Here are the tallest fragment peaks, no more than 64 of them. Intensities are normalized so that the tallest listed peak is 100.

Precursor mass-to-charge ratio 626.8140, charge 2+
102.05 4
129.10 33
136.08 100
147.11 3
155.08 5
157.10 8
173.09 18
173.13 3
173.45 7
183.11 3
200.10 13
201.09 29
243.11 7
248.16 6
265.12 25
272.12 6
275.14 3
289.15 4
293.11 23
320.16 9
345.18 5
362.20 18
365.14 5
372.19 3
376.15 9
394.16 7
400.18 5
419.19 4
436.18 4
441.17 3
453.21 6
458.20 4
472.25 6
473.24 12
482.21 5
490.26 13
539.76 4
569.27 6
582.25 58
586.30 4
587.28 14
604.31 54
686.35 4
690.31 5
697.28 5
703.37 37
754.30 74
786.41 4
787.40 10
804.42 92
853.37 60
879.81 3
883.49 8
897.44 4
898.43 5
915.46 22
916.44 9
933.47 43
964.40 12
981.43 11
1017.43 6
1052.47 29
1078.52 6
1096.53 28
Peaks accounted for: y1 +K at 147.11, y2 +T at 248.16, y3 +N at 362.20, y4 +Q at 490.26, y5 +N at 604.31, y6 +V at 703.37, y7 +T at 804.42, y8 +E at 933.47, y9 +Y at 1096.53, b2 +GV at 157.10, b3 +Y at 320.16, y3-NH3 at 345.18, y4-H2O at 472.25, y4-NH3 at 473.24, y5-H2O at 586.30, y5-NH3 at 587.28, y6-NH3 at 686.35, y7-H2O at 786.41, y7-NH3 at 787.40, y8-H2O at 915.46, y8-NH3 at 916.44, y9-H2O at 1078.52, y9-H2O++ at 539.76, a2 at 129.10, internal-NQ at 243.11, internal-YE-CO at 265.12, internal-YE at 293.11, internal-YET-H2O at 376.15, internal-YET at 394.16, internal-NQNT at 458.20, E immonium at 102.05, Y immonium at 136.08
Top candidate: GVYETVNQNTK
Estimated confidence: 0.99
Modified residues: none
Formula: C53H85N15O20
Precursor mass error: +3.1 ppm
Cleavages seen: 9 of 10
Protein's organism: Homo sapiens
Precursor neutral mass: 1251.613 Da
Residues whose order the peaks leave open: G1-V2
Probably co-isolated: AEAQVGDERDY (2+), giving b2 at 201.09, b3 at 272.12, b4 at 400.18, y3 at 453.21, y4 at 582.25, y5 at 697.28, y6 at 754.30, y7 at 853.37, y8 at 981.43, y9 at 1052.47

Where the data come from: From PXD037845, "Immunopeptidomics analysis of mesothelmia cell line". The biological source of the sample is Homo sapiens. Digestion enzyme: none used. The measurements were made on Orbitrap Fusion.